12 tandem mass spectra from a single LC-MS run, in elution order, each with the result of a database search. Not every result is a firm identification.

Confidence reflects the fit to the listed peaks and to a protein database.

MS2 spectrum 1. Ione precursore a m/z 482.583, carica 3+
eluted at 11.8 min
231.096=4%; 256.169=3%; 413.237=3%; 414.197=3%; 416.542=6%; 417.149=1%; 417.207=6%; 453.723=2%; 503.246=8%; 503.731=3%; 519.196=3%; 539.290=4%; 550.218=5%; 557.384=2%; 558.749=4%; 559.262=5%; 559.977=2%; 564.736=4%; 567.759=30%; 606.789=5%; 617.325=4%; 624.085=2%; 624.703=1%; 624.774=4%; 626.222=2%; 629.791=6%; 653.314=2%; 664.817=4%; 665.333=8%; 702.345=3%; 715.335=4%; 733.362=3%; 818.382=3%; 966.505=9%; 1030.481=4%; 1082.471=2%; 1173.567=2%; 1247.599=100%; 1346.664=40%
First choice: VVIMNDKDDVAAR - uncertain
Neutral mass: 1444.727 Da
Annotated peaks:
y10++	567.76
y11	1247.60
y11+++	416.54
y12	1346.66
b9	1030.48
y10-H2O++	558.75
y12-NH3++	665.33

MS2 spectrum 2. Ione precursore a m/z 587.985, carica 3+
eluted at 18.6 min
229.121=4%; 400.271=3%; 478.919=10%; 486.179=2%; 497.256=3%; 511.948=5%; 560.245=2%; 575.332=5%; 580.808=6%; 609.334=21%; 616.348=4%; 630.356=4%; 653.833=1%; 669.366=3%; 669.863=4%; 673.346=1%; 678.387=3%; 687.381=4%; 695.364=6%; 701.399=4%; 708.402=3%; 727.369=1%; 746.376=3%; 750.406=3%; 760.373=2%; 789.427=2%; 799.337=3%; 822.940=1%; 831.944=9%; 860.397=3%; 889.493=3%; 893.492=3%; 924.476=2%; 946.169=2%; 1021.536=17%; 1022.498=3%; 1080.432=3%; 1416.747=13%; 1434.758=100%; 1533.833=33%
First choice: VEVPSTKPSEVPHVEK - secure
Neutral mass: 1760.933 Da
Annotated peaks:
y5	609.33
y6	708.40
y8	924.48
y9	1021.54
y12++	669.37
y13	1434.76
y14	1533.83
y14+++	511.95
y15++	831.94
b2	229.12
y13-H2O	1416.75
y15-H2O++	822.94
y12++ 13C	669.86

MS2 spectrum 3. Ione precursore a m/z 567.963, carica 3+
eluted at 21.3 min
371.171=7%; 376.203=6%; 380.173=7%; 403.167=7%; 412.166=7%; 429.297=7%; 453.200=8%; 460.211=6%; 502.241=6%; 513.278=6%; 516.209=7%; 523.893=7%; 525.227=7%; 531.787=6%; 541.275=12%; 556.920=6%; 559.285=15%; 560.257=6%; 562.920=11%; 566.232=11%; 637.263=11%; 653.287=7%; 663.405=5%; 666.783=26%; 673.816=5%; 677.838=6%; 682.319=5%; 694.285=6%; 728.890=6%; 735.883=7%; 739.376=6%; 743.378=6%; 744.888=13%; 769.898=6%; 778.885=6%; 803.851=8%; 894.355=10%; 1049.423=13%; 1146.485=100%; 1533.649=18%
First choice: VNHFINADEPHPLAK - uncertain
Neutral mass: 1700.867 Da
Annotated peaks:
y13++	744.89
y13-H2O++	735.88
b10-H2O++	560.26
Probably co-isolated: VATTWPPEEGAADSHH, charge 3, m/z 568.93; its peaks: b5 559.29, y5 566.23, y10 1049.42, y11 1146.49

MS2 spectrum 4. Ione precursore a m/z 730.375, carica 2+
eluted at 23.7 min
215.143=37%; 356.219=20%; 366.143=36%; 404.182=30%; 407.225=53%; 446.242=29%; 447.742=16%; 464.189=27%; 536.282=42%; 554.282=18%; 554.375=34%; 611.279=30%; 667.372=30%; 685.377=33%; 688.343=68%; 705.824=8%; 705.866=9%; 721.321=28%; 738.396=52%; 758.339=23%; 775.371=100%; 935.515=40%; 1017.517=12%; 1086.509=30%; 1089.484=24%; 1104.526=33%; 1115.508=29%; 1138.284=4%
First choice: ELISEISGGQGQNK - probable
Neutral mass: 1458.735 Da
Annotated peaks:
y4	446.24
y7	688.34
y8	775.37
y11	1104.53
b3	356.22
b6	685.38
y8-NH3	758.34
y11-H2O	1086.51
b5-H2O	554.28
b6-H2O	667.37
a2	215.14

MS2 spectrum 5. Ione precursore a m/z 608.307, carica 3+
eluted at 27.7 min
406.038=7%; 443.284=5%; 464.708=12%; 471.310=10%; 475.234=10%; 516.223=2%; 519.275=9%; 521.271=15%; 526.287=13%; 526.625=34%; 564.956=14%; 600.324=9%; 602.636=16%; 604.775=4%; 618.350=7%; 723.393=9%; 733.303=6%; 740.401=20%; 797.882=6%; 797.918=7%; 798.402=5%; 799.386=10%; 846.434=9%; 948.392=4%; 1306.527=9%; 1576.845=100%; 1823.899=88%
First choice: MDPTTSETTKLVSIGDK - probable
Neutral mass: 1821.899 Da
Annotated peaks:
y5	519.28
y6	618.35
y14++	740.40
y15	1576.85
y15+++	526.29
y16++	846.43
y6-H2O	600.32
p-NH3+++	602.64

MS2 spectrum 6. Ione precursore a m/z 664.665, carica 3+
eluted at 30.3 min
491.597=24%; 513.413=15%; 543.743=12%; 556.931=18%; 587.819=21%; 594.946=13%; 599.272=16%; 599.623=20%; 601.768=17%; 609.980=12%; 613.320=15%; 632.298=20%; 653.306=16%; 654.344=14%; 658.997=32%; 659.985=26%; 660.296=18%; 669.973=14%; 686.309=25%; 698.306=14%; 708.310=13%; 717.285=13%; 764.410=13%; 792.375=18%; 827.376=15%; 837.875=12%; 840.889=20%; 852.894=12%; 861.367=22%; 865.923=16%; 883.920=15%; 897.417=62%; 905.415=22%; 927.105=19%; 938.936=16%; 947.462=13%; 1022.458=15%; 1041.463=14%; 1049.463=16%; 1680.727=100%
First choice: VVLTDGASHAVDSSEMAFR - probable
Neutral mass: 1990.973 Da
Annotated peaks:
y5	653.31
y7	827.38
y9	1041.46
y16	1680.73
y17++	897.42
y12-NH3++	660.30

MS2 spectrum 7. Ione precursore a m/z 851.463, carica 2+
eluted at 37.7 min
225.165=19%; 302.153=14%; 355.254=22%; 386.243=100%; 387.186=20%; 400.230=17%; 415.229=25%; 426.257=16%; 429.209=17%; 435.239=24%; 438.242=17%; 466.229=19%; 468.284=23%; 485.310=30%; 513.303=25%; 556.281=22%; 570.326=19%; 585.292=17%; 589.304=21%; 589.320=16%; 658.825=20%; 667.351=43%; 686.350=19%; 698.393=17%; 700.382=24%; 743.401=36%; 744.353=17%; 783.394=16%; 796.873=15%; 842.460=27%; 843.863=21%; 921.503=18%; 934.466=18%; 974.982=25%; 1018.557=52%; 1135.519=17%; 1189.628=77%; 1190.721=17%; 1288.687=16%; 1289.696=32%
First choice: SGLGVVGNPYLVDGVQK - probable
Neutral mass: 1700.911 Da
Annotated peaks:
y8	921.50
y9	1018.56
y11	1189.63
y12	1288.69
b6	513.30
b7	570.33
a6	485.31
p-H2O++	842.46

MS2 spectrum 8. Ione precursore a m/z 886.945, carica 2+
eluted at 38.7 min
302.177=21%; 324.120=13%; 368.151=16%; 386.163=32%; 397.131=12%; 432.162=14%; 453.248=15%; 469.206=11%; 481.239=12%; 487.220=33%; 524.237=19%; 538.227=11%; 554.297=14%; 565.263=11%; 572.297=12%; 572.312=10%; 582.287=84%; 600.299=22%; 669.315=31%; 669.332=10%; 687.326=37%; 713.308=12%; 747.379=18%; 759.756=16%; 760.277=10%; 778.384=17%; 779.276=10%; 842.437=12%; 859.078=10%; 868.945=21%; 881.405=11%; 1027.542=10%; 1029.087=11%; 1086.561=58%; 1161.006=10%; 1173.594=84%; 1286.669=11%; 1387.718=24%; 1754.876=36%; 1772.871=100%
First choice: EAGQTISPELEQLAMR - probable
Neutral mass: 1771.875 Da
Annotated peaks:
y6	747.38
y9	1086.56
y10	1173.59
y11	1286.67
y12	1387.72
b4	386.16
b5	487.22
b6	600.30
b7	687.33
y14-NH3++	778.38
b4-H2O	368.15
b5-H2O	469.21
b6-H2O	582.29
b7-H2O	669.32
p	1772.87

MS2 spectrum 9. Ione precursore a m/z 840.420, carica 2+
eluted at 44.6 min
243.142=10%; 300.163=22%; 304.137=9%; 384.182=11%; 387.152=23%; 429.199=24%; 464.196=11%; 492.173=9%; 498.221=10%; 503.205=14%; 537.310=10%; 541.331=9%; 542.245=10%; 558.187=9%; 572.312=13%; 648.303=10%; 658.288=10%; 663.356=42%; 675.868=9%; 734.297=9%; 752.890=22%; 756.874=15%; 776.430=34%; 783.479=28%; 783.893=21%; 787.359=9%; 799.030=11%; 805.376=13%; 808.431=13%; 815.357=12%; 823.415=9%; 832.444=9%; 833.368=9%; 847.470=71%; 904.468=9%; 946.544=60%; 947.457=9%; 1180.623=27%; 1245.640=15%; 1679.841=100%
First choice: LADAESM[+15.9949]VALM[+15.9949]DLLR - probable
Neutral mass: 1678.825 Da
Annotated peaks:
y5	663.36
y6	776.43
y7	847.47
y8	946.54
y10	1180.62
y14++	783.89
b7	734.30
b8	833.37
y7-CH4SO	783.48
b8-H2O	815.36
a8	805.38
p	1679.84
int(ADAE)	387.15

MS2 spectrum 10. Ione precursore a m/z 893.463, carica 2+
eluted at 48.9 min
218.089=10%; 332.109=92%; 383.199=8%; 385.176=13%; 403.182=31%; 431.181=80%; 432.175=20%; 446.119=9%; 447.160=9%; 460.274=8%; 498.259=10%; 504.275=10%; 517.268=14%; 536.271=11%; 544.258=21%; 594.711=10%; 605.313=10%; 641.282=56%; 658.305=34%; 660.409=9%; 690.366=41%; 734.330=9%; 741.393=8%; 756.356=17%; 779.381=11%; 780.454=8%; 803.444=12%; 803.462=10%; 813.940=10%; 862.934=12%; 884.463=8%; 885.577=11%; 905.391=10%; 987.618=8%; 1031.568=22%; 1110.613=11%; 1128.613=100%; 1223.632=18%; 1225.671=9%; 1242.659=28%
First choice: TDDVINPLDITEAELK - secure
Neutral mass: 1784.911 Da
Annotated peaks:
y4	460.27
y6	690.37
y7	803.44
y9	1031.57
y10	1128.61
y11	1242.66
b3	332.11
b4	431.18
b5	544.26
b6	658.31
y10-H2O	1110.61
b6-NH3	641.28
a4	403.18
p-H2O++	884.46

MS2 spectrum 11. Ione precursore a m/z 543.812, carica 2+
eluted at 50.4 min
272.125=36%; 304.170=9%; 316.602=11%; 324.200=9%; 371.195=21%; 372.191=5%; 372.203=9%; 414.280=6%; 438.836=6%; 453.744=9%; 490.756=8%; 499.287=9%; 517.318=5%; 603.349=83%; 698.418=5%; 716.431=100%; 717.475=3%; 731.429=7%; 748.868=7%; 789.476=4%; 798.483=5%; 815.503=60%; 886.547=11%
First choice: [+42.0106]-SAAVLSLVER - probable
Neutral mass: 1085.609 Da
Annotated peaks:
y5	603.35
y6	716.43
y7	815.50
y8	886.55
b3	272.13
b4	371.20
y4-NH3	499.29
y6-H2O	698.42
y7-NH3	798.48

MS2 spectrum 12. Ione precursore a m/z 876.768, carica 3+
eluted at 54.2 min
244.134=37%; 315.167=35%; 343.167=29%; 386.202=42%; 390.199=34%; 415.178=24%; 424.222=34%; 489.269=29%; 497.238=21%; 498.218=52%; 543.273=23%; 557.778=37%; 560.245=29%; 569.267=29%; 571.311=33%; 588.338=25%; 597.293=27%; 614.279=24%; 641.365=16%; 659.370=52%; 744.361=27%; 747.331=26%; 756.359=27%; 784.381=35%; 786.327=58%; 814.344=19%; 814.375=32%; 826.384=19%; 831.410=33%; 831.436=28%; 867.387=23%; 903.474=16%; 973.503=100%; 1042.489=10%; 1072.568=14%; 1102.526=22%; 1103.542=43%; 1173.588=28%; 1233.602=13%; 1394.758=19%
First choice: ATVEAVGDVAEAAGDVAEAAGDAVVDGAK - probable
Neutral mass: 2627.282 Da
Annotated peaks:
y4	390.20
y5	489.27
y6	588.34
y7	659.37
y9	831.41
y11	973.50
y12	1102.53
y13	1173.59
b6	571.31
b11	1042.49
y7-H2O	641.37

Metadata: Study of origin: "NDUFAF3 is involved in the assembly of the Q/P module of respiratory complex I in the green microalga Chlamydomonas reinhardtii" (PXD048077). The specimen is from Chlamydomonas reinhardtii. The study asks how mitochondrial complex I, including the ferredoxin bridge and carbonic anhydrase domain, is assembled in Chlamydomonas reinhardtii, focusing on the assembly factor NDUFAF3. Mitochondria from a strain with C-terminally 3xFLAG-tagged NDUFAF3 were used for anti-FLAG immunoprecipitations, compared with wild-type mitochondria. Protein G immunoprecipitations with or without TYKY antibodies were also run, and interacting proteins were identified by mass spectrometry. The sample: material: purified mitochondria; extract: immunoprecipitation eluate. Digestion of the proteins employed trypsin. The mass spectrometer was Q Exactive.